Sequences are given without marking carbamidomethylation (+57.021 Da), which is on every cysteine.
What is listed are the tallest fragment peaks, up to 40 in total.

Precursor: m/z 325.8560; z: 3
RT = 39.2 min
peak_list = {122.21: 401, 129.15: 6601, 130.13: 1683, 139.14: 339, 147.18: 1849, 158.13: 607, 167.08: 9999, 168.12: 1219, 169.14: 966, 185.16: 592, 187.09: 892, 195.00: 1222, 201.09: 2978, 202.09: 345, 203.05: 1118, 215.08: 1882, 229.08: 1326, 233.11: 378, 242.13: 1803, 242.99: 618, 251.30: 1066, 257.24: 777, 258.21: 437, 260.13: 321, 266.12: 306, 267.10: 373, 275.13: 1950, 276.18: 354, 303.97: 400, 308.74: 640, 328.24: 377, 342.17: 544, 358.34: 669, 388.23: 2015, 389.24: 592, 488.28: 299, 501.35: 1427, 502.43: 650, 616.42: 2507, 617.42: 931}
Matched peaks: 147.18 y1 +K; 275.13 y2 +K; 388.23 y3 +L; 501.35 y4 +L; 251.30 y4 2+; 616.42 y5 +D; 308.74 y5 2+; 358.34 y6 2+ +V; 129.15 y1-H2O; 257.24 y2-H2O; 229.08 b4-H2O 2+; 233.11 a2; 389.24 y3 13C; 502.43 y4 13C; 617.42 y5 13C
Suggested sequence: EMVDLLKK (very strong)
Formula: C43H78N10O13S | Theoretical neutral mass: 974.5471 Da | Explained intensity: 44% | Bond coverage: 6 of 7 | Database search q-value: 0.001

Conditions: Organism of origin: Methylorubrum extorquens PA1. Sample details: strain: PA1; material: bacterial cells; setting: in planta (Arabidopsis thaliana phyllosphere). Digestion protease: trypsin. Instrument used: Orbitrap Fusion. Fragmentation used: HCD. Fragment masses are of low resolution, good to about 0.5 m/z.